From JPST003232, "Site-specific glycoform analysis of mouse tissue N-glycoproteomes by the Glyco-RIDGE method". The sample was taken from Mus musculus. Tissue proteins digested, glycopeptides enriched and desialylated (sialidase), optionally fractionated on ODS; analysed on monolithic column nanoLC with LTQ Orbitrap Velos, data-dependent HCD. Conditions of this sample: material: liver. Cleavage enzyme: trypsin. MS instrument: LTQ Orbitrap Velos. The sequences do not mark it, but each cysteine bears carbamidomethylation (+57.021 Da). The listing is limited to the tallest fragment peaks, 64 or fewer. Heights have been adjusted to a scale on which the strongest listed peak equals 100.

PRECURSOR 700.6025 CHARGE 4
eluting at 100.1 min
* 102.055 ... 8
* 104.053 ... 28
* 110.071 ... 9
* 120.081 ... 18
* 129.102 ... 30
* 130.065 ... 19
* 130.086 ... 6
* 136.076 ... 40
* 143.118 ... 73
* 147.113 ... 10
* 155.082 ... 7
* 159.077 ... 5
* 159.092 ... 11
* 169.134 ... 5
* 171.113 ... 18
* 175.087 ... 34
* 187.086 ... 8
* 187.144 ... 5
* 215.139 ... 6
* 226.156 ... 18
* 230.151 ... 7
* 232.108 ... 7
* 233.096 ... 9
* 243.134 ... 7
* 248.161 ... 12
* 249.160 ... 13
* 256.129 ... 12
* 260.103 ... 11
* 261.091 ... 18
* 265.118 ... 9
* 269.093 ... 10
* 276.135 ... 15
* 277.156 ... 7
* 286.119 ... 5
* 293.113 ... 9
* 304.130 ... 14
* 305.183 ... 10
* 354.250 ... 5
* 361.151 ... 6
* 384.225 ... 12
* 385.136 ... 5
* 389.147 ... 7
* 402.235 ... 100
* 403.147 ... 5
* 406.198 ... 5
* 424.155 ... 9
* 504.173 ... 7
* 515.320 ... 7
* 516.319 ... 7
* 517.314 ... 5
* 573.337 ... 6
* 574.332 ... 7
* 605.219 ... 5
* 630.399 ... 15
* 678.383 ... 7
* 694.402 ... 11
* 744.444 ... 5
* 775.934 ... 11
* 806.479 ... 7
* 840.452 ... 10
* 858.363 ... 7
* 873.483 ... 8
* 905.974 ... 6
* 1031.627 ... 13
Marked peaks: 147.113 -> y1, 248.161 -> y2, 305.183 -> y3, 402.235 -> y4, 515.320 -> y5, 678.383 -> y6, 806.479 -> y7, 1031.627 -> y9, 516.319 -> y9++, 573.337 -> y10++, 694.402 -> y12++, 775.934 -> y13++, 840.452 -> y14++, 905.974 -> y15++, 171.113 -> b2, 129.102 -> y1-H2O, 130.086 -> y1-NH3, 230.151 -> y2-H2O, 384.225 -> y4-H2O, 249.160 -> y5-H2O++, 858.363 -> b8-H2O, 143.118 -> a2, 155.082 -> internal PG, 159.077 -> internal GT, 187.144 -> internal IT-CO, 215.139 -> internal IT, 226.156 -> internal PK, 232.108 -> internal W[Oxidation]G-CO, 233.096 -> internal ME-CO, 243.134 -> internal LE, 256.129 -> internal PGT, 260.103 -> internal W[Oxidation]G, 261.091 -> internal ME, 265.118 -> internal EY-CO, 276.135 -> internal TW[Oxidation]-CO, 277.156 -> internal YL, 286.119 -> internal TW[Oxidation]-H2O, 293.113 -> internal EY, 304.130 -> internal TW[Oxidation], 354.250 -> internal PKK, 361.151 -> internal TW[Oxidation]G, 389.147 -> internal W[Oxidation]GE, 403.147 -> internal GEDT, 406.198 -> internal EYL, 424.155 -> internal MEY, 504.173 -> internal W[Oxidation]GED, 517.314 -> internal PKKY, 630.399 -> internal PKKYI, 102.055 -> imm E, 104.053 -> imm M, 136.076 -> imm Y, 159.092 -> imm W
ID: GITW[Oxidation]GEDTLMEYLENPKKYIPGTK
Match confidence: leaning
Next best: GITWGEDTLM[Oxidation]EYLENPKKYIPGTK - doubtful
The site of the modification is ambiguous.
Source protein: Cytochrome c, somatic (Cycs, P62897)